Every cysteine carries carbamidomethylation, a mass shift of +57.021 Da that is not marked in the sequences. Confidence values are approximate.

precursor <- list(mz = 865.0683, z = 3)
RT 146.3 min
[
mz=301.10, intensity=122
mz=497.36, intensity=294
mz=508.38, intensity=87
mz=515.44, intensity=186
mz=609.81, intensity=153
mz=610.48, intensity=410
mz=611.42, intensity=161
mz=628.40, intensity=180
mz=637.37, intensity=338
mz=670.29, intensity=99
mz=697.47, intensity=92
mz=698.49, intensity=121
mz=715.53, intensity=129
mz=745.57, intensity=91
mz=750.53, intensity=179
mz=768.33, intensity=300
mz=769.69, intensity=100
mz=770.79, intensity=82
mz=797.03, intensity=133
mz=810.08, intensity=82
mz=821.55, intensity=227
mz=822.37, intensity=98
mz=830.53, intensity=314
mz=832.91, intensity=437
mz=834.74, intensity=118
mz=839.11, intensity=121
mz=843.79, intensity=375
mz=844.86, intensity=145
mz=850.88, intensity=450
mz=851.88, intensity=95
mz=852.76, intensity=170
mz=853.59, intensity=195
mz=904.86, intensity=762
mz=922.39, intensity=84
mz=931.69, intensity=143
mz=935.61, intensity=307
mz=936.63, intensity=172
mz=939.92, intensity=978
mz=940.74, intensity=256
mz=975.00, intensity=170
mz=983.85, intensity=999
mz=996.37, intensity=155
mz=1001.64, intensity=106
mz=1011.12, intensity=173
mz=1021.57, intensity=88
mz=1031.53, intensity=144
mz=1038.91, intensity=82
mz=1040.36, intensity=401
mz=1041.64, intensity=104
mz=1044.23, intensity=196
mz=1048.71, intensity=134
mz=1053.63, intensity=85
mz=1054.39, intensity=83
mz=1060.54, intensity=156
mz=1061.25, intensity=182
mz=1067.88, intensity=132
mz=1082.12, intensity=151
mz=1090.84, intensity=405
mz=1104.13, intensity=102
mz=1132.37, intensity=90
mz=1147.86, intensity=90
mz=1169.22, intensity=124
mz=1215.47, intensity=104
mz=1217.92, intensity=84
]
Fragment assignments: y4 508.38; y5 637.37; y6 750.53; y7 821.55; y8 935.61; y9 1048.71; y14^2+ 797.03; y17^2+ 904.86; y18^2+ 939.92; y19^2+ 983.85; y20^2+ 1040.36; y21^2+ 1090.84; b5 515.44; b6 628.40; b7 715.53; b11 1001.64; b5-18 497.36; b6-18 610.48; b7-18 697.47; b6-18 13C 611.42; y7 13C 822.37; y8 13C 936.63
Suggested sequence: (carb)-GAEITISASGADENDALNALEETMK
Chance of being right: 0.85
PTMs: carbamylation on the N-terminus
Elemental formula: C105H173N29O45S
Error: -1.2 ppm
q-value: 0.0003
Order not shown by the fragments: G1-I4, S9-A11, D12-A16, E22-K25

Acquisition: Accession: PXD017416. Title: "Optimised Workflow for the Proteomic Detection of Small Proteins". The sample originates from Bacillus subtilis subsp. subtilis str. 168. Cleaved with trypsin. Fragmentation mode: CID. Fragment m/z values are accurate only to about 0.5.